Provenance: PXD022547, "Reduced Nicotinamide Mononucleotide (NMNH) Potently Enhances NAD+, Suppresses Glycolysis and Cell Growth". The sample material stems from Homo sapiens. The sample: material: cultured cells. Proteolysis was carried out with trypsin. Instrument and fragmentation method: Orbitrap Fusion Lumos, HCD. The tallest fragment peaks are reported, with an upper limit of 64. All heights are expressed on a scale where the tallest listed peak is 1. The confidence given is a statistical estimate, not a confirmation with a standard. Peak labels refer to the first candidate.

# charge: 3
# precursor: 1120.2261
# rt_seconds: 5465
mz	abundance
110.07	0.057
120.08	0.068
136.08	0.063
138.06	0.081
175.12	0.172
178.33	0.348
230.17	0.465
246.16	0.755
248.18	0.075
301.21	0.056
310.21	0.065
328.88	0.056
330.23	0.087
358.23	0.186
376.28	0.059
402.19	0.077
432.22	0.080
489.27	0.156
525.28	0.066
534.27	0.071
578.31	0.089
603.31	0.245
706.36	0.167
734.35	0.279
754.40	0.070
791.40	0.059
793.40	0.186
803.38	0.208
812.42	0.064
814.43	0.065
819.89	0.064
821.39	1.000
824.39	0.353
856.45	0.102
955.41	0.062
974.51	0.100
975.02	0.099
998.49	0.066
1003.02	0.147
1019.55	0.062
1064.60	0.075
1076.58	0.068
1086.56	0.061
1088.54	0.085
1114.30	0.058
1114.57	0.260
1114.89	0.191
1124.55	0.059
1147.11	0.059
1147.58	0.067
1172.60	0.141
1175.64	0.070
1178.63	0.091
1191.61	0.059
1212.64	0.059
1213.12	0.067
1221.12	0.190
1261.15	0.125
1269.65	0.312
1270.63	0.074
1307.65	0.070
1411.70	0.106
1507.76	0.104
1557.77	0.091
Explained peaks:
ion	m/z
b(5)	821.39
y(2)	246.16
tag ion	230.17
y(22)++	1269.65
b(4)	734.35
b(3)	603.31
b(5)-H2O	803.38
y(21)++	1221.12
a(5)	793.40
b(1)	358.23
y(1)	175.12
a(4)	706.36
b(2)	489.27
y(16)++	1003.02
y(20)++	1172.60
y(11)	1507.76
y(15)++	974.51
a(1)	330.23
y(4)	432.22
internal PPPGNA	534.27
y(9)	1307.65
y(7)++	525.28
internal PVI	310.21
y(18)-H2O++	1086.56
Proposed peptides:
1. (tmt)-QMNMSPPPGNAGPVIMSIEEK(tmt)MEADAR: 99%
Modified residues: a TMT 6/10/11-plex tag on the N-terminus and a TMT 6/10/11-plex tag on K21 | Formula: C136[13C]8H238N36[15N]2O45S4 | Monoisotopic mass: 3357.6595 Da | Precursor mass error: -0.9 ppm | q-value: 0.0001 | Neutral mass: 3357.656 Da